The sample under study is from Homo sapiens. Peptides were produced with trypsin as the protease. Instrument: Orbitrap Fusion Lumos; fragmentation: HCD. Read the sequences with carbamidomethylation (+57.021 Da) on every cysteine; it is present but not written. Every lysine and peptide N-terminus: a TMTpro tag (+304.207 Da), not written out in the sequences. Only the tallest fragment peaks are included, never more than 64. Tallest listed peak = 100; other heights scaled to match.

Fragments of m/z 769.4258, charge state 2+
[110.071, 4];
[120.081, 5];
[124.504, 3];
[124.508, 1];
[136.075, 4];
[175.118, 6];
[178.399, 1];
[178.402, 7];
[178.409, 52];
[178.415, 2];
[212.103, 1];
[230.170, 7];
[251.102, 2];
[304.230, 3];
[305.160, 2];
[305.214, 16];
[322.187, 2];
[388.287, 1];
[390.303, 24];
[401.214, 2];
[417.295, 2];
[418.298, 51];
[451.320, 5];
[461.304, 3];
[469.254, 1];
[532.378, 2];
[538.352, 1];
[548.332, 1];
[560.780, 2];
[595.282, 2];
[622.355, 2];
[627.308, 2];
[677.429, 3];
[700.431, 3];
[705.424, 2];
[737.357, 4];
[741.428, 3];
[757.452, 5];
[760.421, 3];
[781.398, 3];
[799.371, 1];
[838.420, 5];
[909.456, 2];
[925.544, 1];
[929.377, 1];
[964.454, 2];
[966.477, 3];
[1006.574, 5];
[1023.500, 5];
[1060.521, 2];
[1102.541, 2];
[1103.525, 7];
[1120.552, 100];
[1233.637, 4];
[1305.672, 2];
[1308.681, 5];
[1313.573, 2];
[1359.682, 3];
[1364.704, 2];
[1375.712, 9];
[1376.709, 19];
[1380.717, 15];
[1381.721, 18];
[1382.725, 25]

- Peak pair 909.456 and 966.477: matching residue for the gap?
  Measured gap 57.021 versus residue mass 57.021: a match to glycine (G).

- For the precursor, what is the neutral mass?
  First m/z − 1.00728, then × 2: 1536.837 Da.

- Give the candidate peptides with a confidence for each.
  LPGGAGPASGFFR
Assignment confidence: 0.99

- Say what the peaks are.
  1120.552 (y12) | 418.298 (b1) | 390.303 (a1) | 305.214 (intact tag) | 1103.525 (y12-17) | 175.118 (y1) | 120.081 (immonium F) | 1023.500 (y11) | 757.452 (b6) | 838.420 (y8) | 781.398 (y7) | 966.477 (y10) | 700.431 (b5) | 760.421 (precursor-18^2) | 1102.541 (y12-18) | 909.456 (y9) | 305.160 (y2-17) | 322.187 (y2) | 560.780 (y12^2) | 212.103 (internal-PGG) | 469.254 (y3) | 925.544 (b8)

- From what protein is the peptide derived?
  Rho GTPase-activating protein 19 (ARHGAP19, Q14CB8), residues 87 to 99.

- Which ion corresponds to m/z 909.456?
  For m/z 909.456, the assignment is y9: the last 9 residues (AGPASGFFR), charge 1+.